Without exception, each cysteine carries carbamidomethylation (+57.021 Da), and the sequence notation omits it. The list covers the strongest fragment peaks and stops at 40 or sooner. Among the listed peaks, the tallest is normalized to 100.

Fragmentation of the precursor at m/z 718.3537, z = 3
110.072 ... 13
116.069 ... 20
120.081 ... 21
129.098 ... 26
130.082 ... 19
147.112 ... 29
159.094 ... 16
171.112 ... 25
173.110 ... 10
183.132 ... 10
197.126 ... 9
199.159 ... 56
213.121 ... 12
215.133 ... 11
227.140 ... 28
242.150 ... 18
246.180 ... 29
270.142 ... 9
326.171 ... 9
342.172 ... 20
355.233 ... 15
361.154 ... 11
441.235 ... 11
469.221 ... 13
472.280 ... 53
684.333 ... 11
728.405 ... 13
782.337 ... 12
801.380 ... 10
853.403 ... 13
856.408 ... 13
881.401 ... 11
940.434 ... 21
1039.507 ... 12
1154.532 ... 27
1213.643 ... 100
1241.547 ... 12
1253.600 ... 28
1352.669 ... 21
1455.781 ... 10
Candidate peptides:
- TPE(+14.02)VTCVVVDVSHEDPEVK: 0.55
Measured neutral mass: 2152.039 Da
Peaks accounted for:
110.072 ... 13 (imm(H))
116.069 ... 20 (n/a)
120.081 ... 21 (n/a)
129.098 ... 26 (n/a)
130.082 ... 19 (n/a)
147.112 ... 29 (y1)
159.094 ... 16 (n/a)
171.112 ... 25 (a2)
173.110 ... 10 (n/a)
183.132 ... 10 (n/a)
197.126 ... 9 (n/a)
199.159 ... 56 (n/a)
213.121 ... 12 (n/a)
215.133 ... 11 (n/a)
227.140 ... 28 (n/a)
242.150 ... 18 (n/a)
246.180 ... 29 (y2)
270.142 ... 9 (n/a)
326.171 ... 9 (internal PEV)
342.172 ... 20 (n/a)
355.233 ... 15 (n/a)
361.154 ... 11 (internal VTC)
441.235 ... 11 (b4)
469.221 ... 13 (n/a)
472.280 ... 53 (y4)
684.333 ... 11 (n/a)
728.405 ... 13 (n/a)
782.337 ... 12 (n/a)
801.380 ... 10 (b7)
853.403 ... 13 (y7)
856.408 ... 13 (n/a)
881.401 ... 11 (n/a)
940.434 ... 21 (y8)
1039.507 ... 12 (y9)
1154.532 ... 27 (y10)
1213.643 ... 100 (n/a)
1241.547 ... 12 (n/a)
1253.600 ... 28 (y11)
1352.669 ... 21 (y12)
1455.781 ... 10 (n/a)

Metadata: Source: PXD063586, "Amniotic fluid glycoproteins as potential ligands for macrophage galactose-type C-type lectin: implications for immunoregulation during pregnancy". In terms of species, the sample is from Homo sapiens. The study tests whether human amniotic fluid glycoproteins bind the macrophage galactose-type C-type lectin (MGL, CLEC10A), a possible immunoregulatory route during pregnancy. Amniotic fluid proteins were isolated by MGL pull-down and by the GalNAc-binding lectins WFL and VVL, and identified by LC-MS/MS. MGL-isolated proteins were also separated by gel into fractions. Digestion protease: trypsin. What were the spectra measured on? Orbitrap Exploris 480.